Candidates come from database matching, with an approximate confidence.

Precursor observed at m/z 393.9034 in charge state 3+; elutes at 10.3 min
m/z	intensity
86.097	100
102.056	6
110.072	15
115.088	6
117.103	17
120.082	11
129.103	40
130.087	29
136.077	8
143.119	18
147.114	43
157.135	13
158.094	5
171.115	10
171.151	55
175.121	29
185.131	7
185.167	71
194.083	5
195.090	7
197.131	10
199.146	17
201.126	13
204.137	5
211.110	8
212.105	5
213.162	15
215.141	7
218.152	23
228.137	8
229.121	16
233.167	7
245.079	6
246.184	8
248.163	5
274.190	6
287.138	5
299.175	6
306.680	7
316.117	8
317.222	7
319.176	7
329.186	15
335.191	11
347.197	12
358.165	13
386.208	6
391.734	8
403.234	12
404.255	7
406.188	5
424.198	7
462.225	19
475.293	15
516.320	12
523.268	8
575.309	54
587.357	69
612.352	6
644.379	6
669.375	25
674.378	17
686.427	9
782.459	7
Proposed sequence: VQGLIGHASAVK - 99%
Mods: none | Molecular formula: C52H90N16O15 | Theoretical neutral mass: 1178.6772 Da | Error: +9.5 ppm | Explained intensity: 35% | Bonds covered: 9 of 11 | Taxon: Saccharomyces cerevisiae | Residues whose order the peaks leave open: V1-Q2, G3-L4
Ions assigned:
86.097	100	Imm-L/I
102.056	6	unknown
110.072	15	Imm-H
115.088	6	unknown
117.103	17	unknown
120.082	11	unknown
129.103	40	y1-H2O+
130.087	29	y1-NH3+
136.077	8	unknown
143.119	18	unknown
147.114	43	y1+
157.135	13	unknown
158.094	5	unknown
171.115	10	unknown
171.151	55	unknown
175.121	29	unknown
185.131	7	unknown
185.167	71	unknown
194.083	5	unknown
195.090	7	unknown
197.131	10	unknown
199.146	17	unknown
201.126	13	unknown
204.137	5	unknown
211.110	8	b2-NH3+
212.105	5	unknown
213.162	15	unknown
215.141	7	unknown
218.152	23	unknown
228.137	8	b2+
229.121	16	unknown
233.167	7	unknown
245.079	6	unknown
246.184	8	y2+
248.163	5	unknown
274.190	6	unknown
287.138	5	unknown
299.175	6	internal QGL
306.680	7	y6++
316.117	8	unknown
317.222	7	y3+
319.176	7	unknown
329.186	15	internal ASAV
335.191	11	y7++
347.197	12	unknown
358.165	13	unknown
386.208	6	unknown
391.734	8	y8++
403.234	12	unknown
404.255	7	y4+
406.188	5	unknown
424.198	7	unknown
462.225	19	unknown
475.293	15	y5+
516.320	12	unknown
523.268	8	unknown
575.309	54	unknown
587.357	69	unknown
612.352	6	y6+
644.379	6	unknown
669.375	25	y7+
674.378	17	unknown
686.427	9	unknown
782.459	7	y8+

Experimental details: Source organism: Saccharomyces cerevisiae. Recorded for this sample: method: nano C18 LC, Orbitrap Fusion DDA, label-free. Peptides were generated by digestion with trypsin. The technique used to fragment the peptides was HCD.